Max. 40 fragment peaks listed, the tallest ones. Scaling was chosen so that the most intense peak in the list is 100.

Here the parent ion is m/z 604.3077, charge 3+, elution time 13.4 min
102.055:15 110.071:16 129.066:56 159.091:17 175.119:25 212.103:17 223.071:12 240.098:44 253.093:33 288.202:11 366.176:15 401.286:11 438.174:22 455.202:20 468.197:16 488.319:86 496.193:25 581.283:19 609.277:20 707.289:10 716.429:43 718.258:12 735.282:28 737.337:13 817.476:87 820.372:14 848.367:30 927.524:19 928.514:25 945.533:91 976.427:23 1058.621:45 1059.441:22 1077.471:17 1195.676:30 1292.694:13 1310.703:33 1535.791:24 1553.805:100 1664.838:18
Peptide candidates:
- EQGWDHIQTIDSLLR [99%]
Elemental formula: C79H123N23O26
Share of listed intensity explained: 78%
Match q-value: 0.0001
Ion assignments:
ion	m/z
y13	1553.805
y8	945.533
y7	817.476
y4	488.319
y9	1058.621
b2-H2O	240.098
y6	716.429
y11	1310.703
int DH	253.093
y10	1195.676
b7-H2O	848.367
b6-H2O	735.282
int GWDH	496.193
y8-NH3	928.514
y1	175.119
y13-H2O	1535.791
b8-H2O	976.427
y8-H2O	927.524
y14-NH3	1664.838
W immonium	159.091
b9-H2O	1077.471
H immonium	110.071
int DHI	366.176
a1	102.055
y11-H2O	1292.694
y3	401.286
y2	288.202

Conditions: Proteins were subjected to digestion with trypsin. MS instrument: Orbitrap Fusion Lumos.